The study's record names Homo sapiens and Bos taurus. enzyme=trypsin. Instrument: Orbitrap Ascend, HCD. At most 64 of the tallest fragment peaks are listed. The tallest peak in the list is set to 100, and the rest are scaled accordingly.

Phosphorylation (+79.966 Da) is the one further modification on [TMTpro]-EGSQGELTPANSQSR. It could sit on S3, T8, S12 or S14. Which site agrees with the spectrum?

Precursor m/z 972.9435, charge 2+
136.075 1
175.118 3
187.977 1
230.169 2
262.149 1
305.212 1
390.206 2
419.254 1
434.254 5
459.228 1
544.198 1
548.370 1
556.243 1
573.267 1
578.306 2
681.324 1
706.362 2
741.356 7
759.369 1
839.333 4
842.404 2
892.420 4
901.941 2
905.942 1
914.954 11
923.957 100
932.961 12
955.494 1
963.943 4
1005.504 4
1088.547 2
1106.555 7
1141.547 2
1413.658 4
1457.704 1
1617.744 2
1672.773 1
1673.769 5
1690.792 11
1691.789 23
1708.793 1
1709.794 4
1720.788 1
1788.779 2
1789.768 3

The modification sits at S12, so the peptide is [TMTpro]-EGSQGELTPANS[Phospho]QSR. When tested against y2 at 262.149 and y3 at 390.206, the placement at S12 holds and the placement at S14 does not. y7 at 839.333 and b8 at 1106.555: consistent with S12, not with T8. What is seen for y7 at 839.333, b7 at 1005.504 and b8 at 1106.555 fits S12 and does not fit S3.

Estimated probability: 0.99
Marked peaks: 175.118 is y1, 262.149 is y2, 305.212 is tag ion, 390.206 is y3, 434.254 is b1, 459.228 is y4-H3PO4, 573.267 is y5-H3PO4, 578.306 is b3, 706.362 is b4, 741.356 is y7-H3PO4, 839.333 is y7, 842.404 is y8-H3PO4, 892.420 is b6, 923.957 is parent-H3PO4^2+, 955.494 is y9-H3PO4, 963.943 is parent-H2O^2+, 1005.504 is b7, 1088.547 is b8-H2O, 1106.555 is b8, 1141.547 is y11-H3PO4, 1413.658 is y14-H3PO4, 1457.704 is b12-H3PO4